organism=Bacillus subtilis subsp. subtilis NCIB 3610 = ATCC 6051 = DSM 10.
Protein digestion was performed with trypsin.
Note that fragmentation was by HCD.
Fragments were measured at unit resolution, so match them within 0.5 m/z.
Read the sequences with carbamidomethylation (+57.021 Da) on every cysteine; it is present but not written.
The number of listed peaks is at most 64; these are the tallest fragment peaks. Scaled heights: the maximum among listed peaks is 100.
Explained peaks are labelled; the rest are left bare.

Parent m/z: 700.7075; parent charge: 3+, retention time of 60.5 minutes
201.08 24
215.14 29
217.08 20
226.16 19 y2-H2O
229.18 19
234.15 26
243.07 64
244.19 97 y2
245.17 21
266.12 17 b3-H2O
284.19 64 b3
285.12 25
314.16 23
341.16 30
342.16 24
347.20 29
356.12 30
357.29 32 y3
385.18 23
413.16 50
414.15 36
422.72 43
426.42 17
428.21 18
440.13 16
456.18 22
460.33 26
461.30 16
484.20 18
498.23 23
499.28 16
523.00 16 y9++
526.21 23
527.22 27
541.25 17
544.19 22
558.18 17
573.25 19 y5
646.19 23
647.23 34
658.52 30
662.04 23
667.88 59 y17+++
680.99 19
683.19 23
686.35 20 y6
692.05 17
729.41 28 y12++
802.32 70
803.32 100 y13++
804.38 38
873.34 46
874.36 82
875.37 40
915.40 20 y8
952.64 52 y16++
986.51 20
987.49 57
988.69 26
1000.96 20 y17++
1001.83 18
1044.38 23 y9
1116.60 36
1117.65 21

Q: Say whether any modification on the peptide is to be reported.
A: Negative.

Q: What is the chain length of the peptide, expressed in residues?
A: 18 residues.

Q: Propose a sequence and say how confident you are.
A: VPSVLFHYIENDLSELPK (99%)

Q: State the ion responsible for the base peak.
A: Ion: y13++. m/z: 803.32. Corresponds to the last 13 residues (FHYIENDLSELPK), charge 2+.

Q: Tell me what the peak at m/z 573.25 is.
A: The ion y5 gives the peak at m/z 573.25; it corresponds to the last 5 residues (SELPK), charge 1+.

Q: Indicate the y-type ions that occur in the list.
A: y2, y3, y5, y6, y8, y9, y12, y13, y16 and y17.